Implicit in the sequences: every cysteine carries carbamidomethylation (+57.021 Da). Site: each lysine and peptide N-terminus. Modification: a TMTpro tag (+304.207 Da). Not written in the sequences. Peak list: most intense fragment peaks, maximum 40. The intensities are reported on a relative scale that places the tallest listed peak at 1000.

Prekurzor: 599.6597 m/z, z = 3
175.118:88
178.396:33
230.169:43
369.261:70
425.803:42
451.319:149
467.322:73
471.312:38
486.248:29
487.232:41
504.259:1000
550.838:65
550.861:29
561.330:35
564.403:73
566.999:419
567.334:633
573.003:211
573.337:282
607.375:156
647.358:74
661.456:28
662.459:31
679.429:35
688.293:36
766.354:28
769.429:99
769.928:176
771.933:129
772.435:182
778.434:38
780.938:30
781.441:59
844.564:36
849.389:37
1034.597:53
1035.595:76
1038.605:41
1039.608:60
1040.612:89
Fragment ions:
y4: 504.259
precursor-H3PO4^3 13C: 567.334
precursor-H3PO4^3: 566.999
y1: 175.118
b5^2: 647.358
b3-H3PO4^2: 467.322
b1^2: 369.261
b2^2: 425.803
y4-NH3: 487.232
y7-H3PO4: 849.389
y4-H2O: 486.248
y6: 766.354
Matches:
- KLT(+79.97)FDPMTR: 0.99
PTMs: phosphorylation on T3 | Chemical formula: C65[13C]14H132N15[15N]4O23PS | Cleavages seen: 5 of 8 | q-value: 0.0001 | Protein match: Mediator of RNA polymerase II transcription subunit 26 (MED26, O95402) | Position in protein: 424-432 | Taxon: Homo sapiens | Order not shown by the fragments: F4-D5, P6-T8

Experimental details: Taxon: Homo sapiens. Conditions of this sample: extract: phosphopeptide enrichment (Fe-NTA). The proteins underwent trypsin digestion. Instrument used: Orbitrap Fusion Lumos. Fragmentation used: HCD.